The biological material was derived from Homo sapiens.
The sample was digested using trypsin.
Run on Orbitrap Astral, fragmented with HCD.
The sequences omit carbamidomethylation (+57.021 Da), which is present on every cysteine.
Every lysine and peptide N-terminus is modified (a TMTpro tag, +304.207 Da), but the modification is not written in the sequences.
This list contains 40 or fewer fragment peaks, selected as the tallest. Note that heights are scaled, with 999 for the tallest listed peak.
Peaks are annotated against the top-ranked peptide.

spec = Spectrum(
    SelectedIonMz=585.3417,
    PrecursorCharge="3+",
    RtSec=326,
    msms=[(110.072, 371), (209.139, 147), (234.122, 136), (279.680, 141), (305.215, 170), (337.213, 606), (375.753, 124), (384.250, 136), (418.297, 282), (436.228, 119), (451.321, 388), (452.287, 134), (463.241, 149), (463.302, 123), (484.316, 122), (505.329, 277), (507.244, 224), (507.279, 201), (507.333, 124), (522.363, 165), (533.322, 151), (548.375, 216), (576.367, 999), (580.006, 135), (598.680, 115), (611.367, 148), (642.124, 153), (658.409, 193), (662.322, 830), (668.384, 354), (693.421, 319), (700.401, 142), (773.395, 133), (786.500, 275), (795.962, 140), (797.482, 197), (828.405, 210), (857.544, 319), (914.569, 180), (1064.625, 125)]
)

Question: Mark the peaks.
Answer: 305.215 [cleaved tag]; 418.297 [b1]; 451.321 [y1]; 505.329 [b2]; 522.363 [y2]; 548.375 [a3]; 576.367 [b3]; 693.421 [y4]; 786.500 [b5]; 857.544 [b6]; 914.569 [b7]

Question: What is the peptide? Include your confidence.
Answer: LSAPLAGM(ox)GNAK
Match probability: 99%
Lower-ranked matches: n/a

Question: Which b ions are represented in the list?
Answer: b1, b2, b3, b5, b6 and b7.